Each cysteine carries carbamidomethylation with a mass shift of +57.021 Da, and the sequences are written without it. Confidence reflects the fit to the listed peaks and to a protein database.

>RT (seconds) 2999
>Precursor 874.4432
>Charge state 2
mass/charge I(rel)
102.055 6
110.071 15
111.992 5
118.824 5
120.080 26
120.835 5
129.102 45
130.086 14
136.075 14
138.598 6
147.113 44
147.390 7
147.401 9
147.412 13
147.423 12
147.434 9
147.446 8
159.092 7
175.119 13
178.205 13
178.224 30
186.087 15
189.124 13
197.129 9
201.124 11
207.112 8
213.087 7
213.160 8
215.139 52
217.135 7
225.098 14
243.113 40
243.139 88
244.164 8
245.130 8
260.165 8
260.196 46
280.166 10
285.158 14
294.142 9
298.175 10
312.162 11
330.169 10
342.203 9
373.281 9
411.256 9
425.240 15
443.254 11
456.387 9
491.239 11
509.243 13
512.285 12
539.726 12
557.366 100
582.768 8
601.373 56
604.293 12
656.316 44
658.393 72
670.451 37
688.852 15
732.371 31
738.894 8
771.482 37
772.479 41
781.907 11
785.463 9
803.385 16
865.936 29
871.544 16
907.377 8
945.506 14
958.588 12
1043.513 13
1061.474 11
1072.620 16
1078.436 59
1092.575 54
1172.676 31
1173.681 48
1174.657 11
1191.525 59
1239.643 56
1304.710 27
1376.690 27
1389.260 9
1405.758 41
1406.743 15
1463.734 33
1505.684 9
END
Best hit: NAVSHFFCDIPSLLK (0.99)
Modified residues: only the fixed ones
Calculated mass: 1746.8763 Da
Precursor error: -2.6 ppm
Share of listed intensity explained: 47%
Bonds covered: 11 of 14
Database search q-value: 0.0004
Measured neutral mass: 1746.872 Da
Peptide ends: one end was not made by the enzyme
Explained peaks:
110.071 imm(H)
120.080 imm(F)
129.102 y1-H2O
130.086 y1-NH3
147.113 y1
186.087 b2
201.124 int(SL)
225.098 int(SH)
260.196 y2
280.166 int(IPS-H2O)
285.158 b3
298.175 int(IPS)
373.281 y3
411.256 int(IPSL)
491.239 b5-H2O
509.243 b5
539.726 b9²⁺
557.366 y5
656.316 b6
670.451 y6
688.852 y11²⁺
732.371 y12²⁺
781.907 y13²⁺
803.385 b7
865.936 precursor-NH3²⁺
945.506 y8
1078.436 b9
1092.575 y9
1191.525 b10
1239.643 y10
1376.690 y11
1463.734 y12

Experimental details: Sample conditions: run type: standard; material: synthetic tryptic peptide pool. Instrument: Orbitrap Fusion ETD; fragmentation: HCD. Material: synthetic peptides.